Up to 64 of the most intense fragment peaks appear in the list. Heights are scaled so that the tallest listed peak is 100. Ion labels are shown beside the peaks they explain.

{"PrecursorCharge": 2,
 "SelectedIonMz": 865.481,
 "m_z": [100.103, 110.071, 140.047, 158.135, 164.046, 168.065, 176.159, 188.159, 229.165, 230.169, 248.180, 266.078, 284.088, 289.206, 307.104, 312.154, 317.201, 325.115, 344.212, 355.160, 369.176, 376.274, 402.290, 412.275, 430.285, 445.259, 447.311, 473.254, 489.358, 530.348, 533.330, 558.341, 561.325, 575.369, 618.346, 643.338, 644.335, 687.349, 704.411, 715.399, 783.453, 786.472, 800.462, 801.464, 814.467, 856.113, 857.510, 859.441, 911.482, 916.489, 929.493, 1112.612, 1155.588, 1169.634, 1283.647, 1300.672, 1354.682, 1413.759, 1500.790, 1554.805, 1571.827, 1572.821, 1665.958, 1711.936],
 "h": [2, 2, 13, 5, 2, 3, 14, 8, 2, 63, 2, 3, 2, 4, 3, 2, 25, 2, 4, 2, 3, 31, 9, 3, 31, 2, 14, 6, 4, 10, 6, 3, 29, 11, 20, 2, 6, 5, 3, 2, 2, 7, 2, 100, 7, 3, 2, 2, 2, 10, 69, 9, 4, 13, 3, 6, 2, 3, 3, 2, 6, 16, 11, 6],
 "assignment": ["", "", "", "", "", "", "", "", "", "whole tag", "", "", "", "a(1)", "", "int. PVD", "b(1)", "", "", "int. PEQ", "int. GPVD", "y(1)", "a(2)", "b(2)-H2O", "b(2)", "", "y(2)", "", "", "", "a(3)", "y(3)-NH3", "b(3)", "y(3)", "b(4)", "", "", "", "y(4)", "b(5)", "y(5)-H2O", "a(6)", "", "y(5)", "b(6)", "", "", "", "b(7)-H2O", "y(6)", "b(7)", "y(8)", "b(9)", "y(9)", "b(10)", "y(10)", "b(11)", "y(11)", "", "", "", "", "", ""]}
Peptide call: (+229.16)-SLMGPVDPEQAK(+229.16)
Est. probability: 99%
Modified residues: a TMT 6/10/11-plex tag on the N-terminus and a TMT 6/10/11-plex tag on K12; Matched intensity: 76%; Bond coverage: 11 of 11; Source protein: Nucleoside diphosphate kinase-like domain-containing protein (NEMVEDRAFT_v1g101462, A7S268); Location: 503-514; Protein's organism: Nematostella vectensis; Observed mass: 1728.947 Da; Residues whose order the peaks leave open: none

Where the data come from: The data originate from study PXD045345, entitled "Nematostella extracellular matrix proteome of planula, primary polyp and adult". The sample material stems from Nematostella vectensis. Sample conditions: material: decellularized mesoglea (extracellular matrix). Proteolysis was carried out with trypsin. Instrument: Q Exactive.